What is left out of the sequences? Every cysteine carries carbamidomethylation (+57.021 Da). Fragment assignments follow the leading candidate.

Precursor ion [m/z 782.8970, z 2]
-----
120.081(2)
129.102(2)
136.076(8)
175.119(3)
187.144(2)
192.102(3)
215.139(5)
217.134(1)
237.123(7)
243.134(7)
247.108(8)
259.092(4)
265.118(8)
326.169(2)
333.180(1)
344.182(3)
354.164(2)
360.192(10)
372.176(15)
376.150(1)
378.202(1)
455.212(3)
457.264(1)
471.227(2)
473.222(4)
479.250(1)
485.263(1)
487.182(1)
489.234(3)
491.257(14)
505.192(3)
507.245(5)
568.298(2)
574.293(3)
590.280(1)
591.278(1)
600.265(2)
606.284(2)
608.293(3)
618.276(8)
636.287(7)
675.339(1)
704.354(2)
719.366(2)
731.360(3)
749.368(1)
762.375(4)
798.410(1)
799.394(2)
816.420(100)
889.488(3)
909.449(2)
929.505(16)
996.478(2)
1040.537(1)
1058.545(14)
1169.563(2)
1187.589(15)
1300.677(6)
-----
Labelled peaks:
175.12,y1
491.26,y5
606.28,y6
719.37,y7
360.19,y7^2
816.42,y8
929.51,y9
1058.55,y10
1187.59,y11
1300.68,y12
265.12,b2
378.20,b3
507.25,b4
636.29,b5
749.37,b6
798.41,y8-H2O
799.39,y8-NH3
1040.54,y10-H2O
247.11,b2-H2O
489.23,b4-H2O
618.28,b5-H2O
731.36,b6-H2O
237.12,a2
479.25,a4
608.29,a5
187.14,int(TI-CO)
215.14,int(TI)
243.13,int(IE)
259.09,int(EE)
326.17,int(PLD)
344.18,int(TIE)
354.16,int(IEE-H2O)
372.18,int(IEE)
473.22,int(TIEE)
485.26,int(IEEI)
136.08,immonium Y
Candidate: YTIEEIPLDSGATR, probability 99%
Modifications: none | Elemental formula: C68H109N17O25 | Theoretical neutral mass: 1563.7781 Da | Error: +0.9 ppm | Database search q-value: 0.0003 | Neutral mass: 1563.779 Da | Order not fixed by the main ion series: Y1-T2, S10-T13

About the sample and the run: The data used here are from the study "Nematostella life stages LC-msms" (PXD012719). Biological source: Nematostella vectensis. The proteins were cleaved with trypsin. Acquired on Q Exactive. Where isotope peaks gave a fragment's charge, it was converted to its singly charged m/z.